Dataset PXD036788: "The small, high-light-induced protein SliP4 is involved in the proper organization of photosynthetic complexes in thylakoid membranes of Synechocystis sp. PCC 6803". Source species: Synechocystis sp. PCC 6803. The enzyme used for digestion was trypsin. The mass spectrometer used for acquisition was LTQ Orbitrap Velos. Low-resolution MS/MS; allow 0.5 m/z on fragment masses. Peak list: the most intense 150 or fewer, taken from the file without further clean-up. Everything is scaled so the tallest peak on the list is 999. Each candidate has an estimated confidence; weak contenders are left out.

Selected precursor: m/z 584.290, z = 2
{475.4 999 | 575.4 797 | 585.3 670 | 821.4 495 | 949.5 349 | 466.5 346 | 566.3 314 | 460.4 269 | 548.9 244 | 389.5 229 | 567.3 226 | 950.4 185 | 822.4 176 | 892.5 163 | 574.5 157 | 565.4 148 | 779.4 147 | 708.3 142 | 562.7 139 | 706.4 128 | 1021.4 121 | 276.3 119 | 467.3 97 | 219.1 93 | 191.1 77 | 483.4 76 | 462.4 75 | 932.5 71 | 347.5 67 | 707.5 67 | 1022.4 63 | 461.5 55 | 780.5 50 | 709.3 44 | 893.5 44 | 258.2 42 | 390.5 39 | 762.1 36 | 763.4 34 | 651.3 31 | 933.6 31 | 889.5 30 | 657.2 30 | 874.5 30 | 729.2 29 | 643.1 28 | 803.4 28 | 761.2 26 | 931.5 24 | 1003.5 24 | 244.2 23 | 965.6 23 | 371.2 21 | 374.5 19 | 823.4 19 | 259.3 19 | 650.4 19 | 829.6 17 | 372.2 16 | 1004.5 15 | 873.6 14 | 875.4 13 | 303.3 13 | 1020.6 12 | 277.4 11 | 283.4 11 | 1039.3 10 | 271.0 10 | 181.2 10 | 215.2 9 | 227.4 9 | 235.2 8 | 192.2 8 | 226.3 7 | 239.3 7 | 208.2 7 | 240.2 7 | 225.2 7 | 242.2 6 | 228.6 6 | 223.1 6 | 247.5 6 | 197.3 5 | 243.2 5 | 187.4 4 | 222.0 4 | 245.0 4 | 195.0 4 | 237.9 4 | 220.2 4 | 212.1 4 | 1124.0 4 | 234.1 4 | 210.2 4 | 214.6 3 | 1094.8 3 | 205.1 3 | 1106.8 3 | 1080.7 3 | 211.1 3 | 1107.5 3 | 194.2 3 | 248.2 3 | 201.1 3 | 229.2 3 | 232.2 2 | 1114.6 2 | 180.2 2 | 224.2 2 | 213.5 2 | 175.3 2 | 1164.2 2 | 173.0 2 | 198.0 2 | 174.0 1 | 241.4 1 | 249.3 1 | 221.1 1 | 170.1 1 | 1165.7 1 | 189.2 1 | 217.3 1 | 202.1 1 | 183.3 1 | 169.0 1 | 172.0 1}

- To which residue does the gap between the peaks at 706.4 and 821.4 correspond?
  The spacing of 115.0 matches aspartate (D), whose residue mass is 115.0.

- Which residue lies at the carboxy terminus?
  Lysine [K].

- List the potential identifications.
  AFQDM(ox)VALEK (0.99)

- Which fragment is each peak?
  a2 at 191.1, b2 at 219.1, y2-H2O at 258.2, y2 at 276.3, y3-H2O at 371.2, y4 at 460.4, y4 isotope at 461.5, y8-H2O++ at 466.5, y8++ at 475.4, y9++ at 548.9, precursor-H2O++ at 575.4, y6 at 706.4, y6 isotope at 707.5, b6 at 708.3, b6 isotope at 709.3, b7 at 779.4, b7 isotope at 780.5, y7-H2O at 803.4, y7 at 821.4, y7 isotope at 822.4, b8-H2O at 874.5, b8 at 892.5, b8 isotope at 893.5, y8-H2O at 931.5, y8-NH3 at 932.5, y8-NH3 isotope at 933.6, y8 at 949.5, y8 isotope at 950.4, b9-H2O at 1003.5, b9-H2O isotope at 1004.5, b9 at 1021.4, b9 isotope at 1022.4

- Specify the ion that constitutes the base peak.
  m/z 475.4, ion y8++, the last 8 residues (QDMVALEK), charge 2+.

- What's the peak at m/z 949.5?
  The ion y8 gives the peak at m/z 949.5; it corresponds to the last 8 residues (QDMVALEK), charge 1+.

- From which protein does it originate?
  Glucose-6-phosphate isomerase (pgi, P52983), residues 46 to 55.